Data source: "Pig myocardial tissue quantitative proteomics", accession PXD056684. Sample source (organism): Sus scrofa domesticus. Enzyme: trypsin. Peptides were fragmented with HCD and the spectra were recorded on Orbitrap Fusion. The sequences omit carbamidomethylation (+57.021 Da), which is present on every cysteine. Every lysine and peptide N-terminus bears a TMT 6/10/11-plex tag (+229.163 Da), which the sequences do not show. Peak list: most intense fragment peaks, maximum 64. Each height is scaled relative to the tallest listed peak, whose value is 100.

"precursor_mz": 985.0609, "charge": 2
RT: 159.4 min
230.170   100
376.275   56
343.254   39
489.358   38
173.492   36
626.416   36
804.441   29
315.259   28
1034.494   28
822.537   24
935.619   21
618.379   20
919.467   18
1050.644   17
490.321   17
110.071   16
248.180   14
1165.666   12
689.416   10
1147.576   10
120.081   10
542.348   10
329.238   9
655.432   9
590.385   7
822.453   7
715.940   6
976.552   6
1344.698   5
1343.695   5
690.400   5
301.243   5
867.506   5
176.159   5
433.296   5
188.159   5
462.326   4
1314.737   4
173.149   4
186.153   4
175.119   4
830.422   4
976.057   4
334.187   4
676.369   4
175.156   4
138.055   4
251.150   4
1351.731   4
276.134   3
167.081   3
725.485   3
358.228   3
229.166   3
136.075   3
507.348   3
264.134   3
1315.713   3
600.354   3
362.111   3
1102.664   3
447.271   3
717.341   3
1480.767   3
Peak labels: 376.275 = y1, 489.358 = y2, 626.416 = y3, 725.485 = y4, 822.537 = y5, 935.619 = y6, 1050.644 = y7, 1165.666 = y8, 1351.731 = y10, 676.369 = y10++, 343.254 = b1, 490.321 = b2, 618.379 = b3, 689.416 = b4, 804.441 = b5, 919.467 = b6, 1034.494 = b7, 1147.576 = b8, 1343.695 = b10, 1480.767 = b11, 315.259 = a1, 462.326 = a2, 590.385 = a3, 976.057 = prec-H2O++, 976.552 = prec-NH3++, 251.150 = HL internal, 276.134 = FQ internal, 334.187 = PVH internal, 447.271 = LPVH internal, 110.071 = imm(H), 120.081 = imm(F), 230.170 = tag ion, 1344.698 = b10 isotope
Assignment: IFQADN[Deamidated]DLPVHLK
Est. probability: 0.99
Chemical formula: C85[13C]8H147N19[15N]2O25 | Calculated mass: 1968.1086 Da | Precursor error: -0.7 ppm | Intensity explained: 76% | Observed mass: 1968.107 Da | Order not fixed by the main ion series: none